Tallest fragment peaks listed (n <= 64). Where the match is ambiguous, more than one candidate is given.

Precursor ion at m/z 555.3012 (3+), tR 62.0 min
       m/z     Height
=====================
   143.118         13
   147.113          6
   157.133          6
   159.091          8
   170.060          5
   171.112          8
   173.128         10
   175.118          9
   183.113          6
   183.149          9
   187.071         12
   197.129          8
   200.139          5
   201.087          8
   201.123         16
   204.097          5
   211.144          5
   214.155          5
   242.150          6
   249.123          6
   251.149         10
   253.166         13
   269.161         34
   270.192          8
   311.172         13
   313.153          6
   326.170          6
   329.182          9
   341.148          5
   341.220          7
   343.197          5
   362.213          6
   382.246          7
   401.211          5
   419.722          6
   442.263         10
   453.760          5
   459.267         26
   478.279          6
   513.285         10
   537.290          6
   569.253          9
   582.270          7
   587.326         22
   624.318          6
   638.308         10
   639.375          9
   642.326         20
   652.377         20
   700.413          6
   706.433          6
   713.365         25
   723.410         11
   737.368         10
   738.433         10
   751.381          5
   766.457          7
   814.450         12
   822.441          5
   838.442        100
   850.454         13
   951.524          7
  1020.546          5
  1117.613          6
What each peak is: {"269.161": "y2 +HL", "382.246": "y3 +L", "513.285": "y4 +M", "642.326": "y5 +E", "713.365": "y6 +A", "270.192": "b2 +LR", "652.377": "b6", "723.410": "b7 +A", "362.213": "b7^2", "838.442": "b8 +D", "419.722": "b8^2", "951.524": "b9 +L", "251.149": "y2-H2O", "624.318": "y5-H2O", "253.166": "b2-NH3", "175.118": "b3-H2O^2", "143.118": "internal-LG-CO", "171.112": "internal-LG", "183.149": "internal-PL-CO", "187.071": "internal-DA", "201.087": "internal-AE", "211.144": "internal-PL", "569.253": "internal-PLGDAD"}
Putative IDs:
1. LRPLGDADLAEMLHL (prob. 0.99)
Calculated monoisotopic mass: 1662.8763 Da; Precursor mass error: +3.3 ppm; Observed mass: 1662.882 Da; Order not fixed by the main ion series: L1-R2, P3-D6, H14-L15

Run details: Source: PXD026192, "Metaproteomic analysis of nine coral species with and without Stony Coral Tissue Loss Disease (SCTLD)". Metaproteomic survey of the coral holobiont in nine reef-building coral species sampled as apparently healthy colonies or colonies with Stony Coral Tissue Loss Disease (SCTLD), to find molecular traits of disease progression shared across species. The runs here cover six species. Sample conditions: organism: Dichocoenia stokesii; material: coral nubbin (tissue with skeleton). The digesting enzyme was trypsin. Instrument = Orbitrap Fusion Lumos.